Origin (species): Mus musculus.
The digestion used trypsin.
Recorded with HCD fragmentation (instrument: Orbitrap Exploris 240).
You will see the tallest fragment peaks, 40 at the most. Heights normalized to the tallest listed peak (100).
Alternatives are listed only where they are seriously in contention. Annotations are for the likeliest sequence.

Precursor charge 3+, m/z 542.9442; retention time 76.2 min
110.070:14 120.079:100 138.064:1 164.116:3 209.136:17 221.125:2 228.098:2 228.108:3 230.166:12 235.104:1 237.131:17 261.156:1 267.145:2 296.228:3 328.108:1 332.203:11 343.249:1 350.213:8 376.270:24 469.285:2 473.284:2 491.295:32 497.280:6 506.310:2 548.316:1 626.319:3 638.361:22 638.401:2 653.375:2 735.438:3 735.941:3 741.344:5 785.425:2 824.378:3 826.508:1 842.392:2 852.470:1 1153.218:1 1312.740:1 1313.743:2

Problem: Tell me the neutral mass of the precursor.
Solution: The expression (m/z − 1.00728) × 3 evaluates to 1625.811 Da.

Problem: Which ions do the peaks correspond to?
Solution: 376.270 (y1 +K[TMT6plex]), 491.295 (y2 +D), 638.361 (y3 +F), 785.425 (y4 +F), 237.131 (b2 +HV), 350.213 (b3 +L), 497.280 (b4 +F), 626.319 (b5 +E), 741.344 (b6 +D), 842.392 (b7 +T), 473.284 (y2-H2O), 332.203 (b3-H2O), 824.378 (b7-H2O), 209.136 (a2), 469.285 (a4), 261.156 (LF internal), 110.070 (H immonium), 120.079 (F immonium), 230.166 (whole tag)

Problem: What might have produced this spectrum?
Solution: HVLFEDTFFDK[TMT6plex] (0.99)

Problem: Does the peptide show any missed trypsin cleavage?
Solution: The peptide contains none.

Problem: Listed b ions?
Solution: b2, b3, b4, b5, b6 and b7.

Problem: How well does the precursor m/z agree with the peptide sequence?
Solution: m/z (calc) = 542.9504; error = -11.3 ppm.